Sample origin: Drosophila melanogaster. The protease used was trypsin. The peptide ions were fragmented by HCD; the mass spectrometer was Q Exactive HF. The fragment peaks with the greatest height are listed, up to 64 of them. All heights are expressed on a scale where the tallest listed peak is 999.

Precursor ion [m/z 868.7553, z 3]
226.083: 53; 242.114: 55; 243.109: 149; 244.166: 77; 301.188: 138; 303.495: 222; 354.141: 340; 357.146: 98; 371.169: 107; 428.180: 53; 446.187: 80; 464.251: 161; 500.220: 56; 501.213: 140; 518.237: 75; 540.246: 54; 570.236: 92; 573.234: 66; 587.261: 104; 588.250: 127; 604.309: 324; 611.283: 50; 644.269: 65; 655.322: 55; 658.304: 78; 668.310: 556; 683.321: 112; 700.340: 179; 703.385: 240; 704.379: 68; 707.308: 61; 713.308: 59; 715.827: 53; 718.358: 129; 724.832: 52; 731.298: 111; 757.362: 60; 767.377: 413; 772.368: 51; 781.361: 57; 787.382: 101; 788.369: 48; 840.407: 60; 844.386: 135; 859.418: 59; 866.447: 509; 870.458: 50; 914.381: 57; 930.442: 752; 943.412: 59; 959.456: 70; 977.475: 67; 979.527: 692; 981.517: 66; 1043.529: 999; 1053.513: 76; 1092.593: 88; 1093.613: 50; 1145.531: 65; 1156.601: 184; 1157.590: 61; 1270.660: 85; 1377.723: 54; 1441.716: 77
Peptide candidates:
- QNQFSISATDAGNNILYVGM[Oxidation]YGPK, almost certain, 99%
PTMs: oxidation on M20 | Formula: C114H174N30O38S | Calculated mass: 2603.2326 Da | Mass error: +4.4 ppm | Share of listed intensity explained: 73% | Bond coverage: 16 of 23 | Observed mass: 2603.244 Da | Stretches of unproven order: Q1-N2, S5-I6, S7-T9, D10-A11, G12-N13, P23-K24
Fragment ions:
226.083: 53 (b2-NH3+); 242.114: 55 (?); 243.109: 149 (b2+); 244.166: 77 (y2+); 301.188: 138 (y3+); 303.495: 222 (?); 354.141: 340 (b3-NH3+); 357.146: 98 (?); 371.169: 107 (b3+); 428.180: 53 (?); 446.187: 80 (?); 464.251: 161 (y4+); 500.220: 56 (b4-H2O+); 501.213: 140 (b4-NH3+); 518.237: 75 (b4+); 540.246: 54 (?); 570.236: 92 (?); 573.234: 66 (?); 587.261: 104 (b5-H2O+); 588.250: 127 (b5-NH3+); 604.309: 324 (y6-CH4SO+); 611.283: 50 (y5+); 644.269: 65 (?); 655.322: 55 (?); 658.304: 78 (?); 668.310: 556 (y6+); 683.321: 112 (?); 700.340: 179 (b6-H2O+); 703.385: 240 (?); 704.379: 68 (?); 707.308: 61 (?); 713.308: 59 (?); 715.827: 53 (?); 718.358: 129 (b6+); 724.832: 52 (?); 731.298: 111 (?); 757.362: 60 (?); 767.377: 413 (y7+); 772.368: 51 (?); 781.361: 57 (?); 787.382: 101 (b7-H2O+); 788.369: 48 (b7-NH3+); 840.407: 60 (?); 844.386: 135 (?); 859.418: 59 (?); 866.447: 509 (y8-CH4SO+); 870.458: 50 (?); 914.381: 57 (?); 930.442: 752 (y8+); 943.412: 59 (?); 959.456: 70 (b9-H2O+); 977.475: 67 (b9+); 979.527: 692 (y9-CH4SO+); 981.517: 66 (?); 1043.529: 999 (y9+); 1053.513: 76 (?); 1092.593: 88 (?); 1093.613: 50 (?); 1145.531: 65 (b11-H2O+); 1156.601: 184 (y10+); 1157.590: 61 (?); 1270.660: 85 (y11+); 1377.723: 54 (y13-CH4SO+); 1441.716: 77 (y13+)